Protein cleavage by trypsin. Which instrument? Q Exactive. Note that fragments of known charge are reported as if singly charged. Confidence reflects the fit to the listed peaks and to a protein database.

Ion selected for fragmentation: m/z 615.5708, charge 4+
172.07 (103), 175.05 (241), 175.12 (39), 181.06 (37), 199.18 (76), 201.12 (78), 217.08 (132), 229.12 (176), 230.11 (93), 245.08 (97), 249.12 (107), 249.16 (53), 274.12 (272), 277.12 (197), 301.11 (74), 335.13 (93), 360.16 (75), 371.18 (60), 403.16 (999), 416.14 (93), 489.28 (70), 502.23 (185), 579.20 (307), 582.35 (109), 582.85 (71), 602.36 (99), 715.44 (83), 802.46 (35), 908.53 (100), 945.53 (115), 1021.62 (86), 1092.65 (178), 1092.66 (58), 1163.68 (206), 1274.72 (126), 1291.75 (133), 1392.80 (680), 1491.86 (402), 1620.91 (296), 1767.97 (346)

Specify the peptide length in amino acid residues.
21 residues in total.

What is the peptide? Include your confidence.
DEGNYIFEVTQAALFRPFTIK [0.99]

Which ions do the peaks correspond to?
908.53 y7; 1021.62 y8; 1092.66 y9; 1163.68 y10; 582.35 y10++; 1291.75 y11; 1392.80 y12; 1491.86 y13; 1620.91 y14; 1767.97 y15; 245.08 b2; 416.14 b4; 579.20 b5; 1274.72 y11-NH3; 802.46 y14-NH3++; 217.08 a2; 172.07 internal-GN; 201.12 internal-VT; 229.12 internal-EV; 230.11 internal-TQ; 249.12 internal-FT; 277.12 internal-FE; 301.11 internal-EGN; 335.13 internal-GNY

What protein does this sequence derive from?
Uncharacterized protein (NEMVEDRAFT_v1g241555, A7RYG2), residues 264 to 284.

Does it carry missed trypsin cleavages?
None were missed.

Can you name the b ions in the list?
b2, b4 and b5.

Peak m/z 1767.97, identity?
m/z 1767.97 is identified as y15, representing the last 15 residues (FEVTQAALFRPFTIK), charge 1+.